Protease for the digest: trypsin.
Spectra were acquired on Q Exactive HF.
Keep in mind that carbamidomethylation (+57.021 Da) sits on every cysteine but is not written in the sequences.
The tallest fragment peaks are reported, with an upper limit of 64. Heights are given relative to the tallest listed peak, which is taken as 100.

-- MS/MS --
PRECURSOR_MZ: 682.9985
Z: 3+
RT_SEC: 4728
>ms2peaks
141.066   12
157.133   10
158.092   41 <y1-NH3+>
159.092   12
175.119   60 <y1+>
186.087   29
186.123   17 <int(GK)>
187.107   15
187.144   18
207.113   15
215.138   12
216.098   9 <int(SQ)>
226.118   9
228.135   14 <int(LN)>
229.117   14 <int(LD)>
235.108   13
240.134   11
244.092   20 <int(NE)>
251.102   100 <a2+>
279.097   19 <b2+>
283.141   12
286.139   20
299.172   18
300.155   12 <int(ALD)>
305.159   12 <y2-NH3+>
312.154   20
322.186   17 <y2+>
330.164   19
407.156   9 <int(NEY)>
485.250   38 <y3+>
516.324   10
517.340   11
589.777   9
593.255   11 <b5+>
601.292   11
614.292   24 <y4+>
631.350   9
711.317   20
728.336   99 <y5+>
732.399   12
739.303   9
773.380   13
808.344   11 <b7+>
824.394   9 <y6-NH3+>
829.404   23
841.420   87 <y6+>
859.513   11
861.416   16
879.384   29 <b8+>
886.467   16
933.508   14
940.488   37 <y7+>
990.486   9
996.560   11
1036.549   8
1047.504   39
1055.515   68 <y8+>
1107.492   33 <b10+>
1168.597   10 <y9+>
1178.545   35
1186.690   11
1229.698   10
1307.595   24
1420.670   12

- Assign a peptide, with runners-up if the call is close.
  DYGKESQALDVLNEYFR, confident

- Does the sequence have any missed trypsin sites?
  After K4; 1 in total.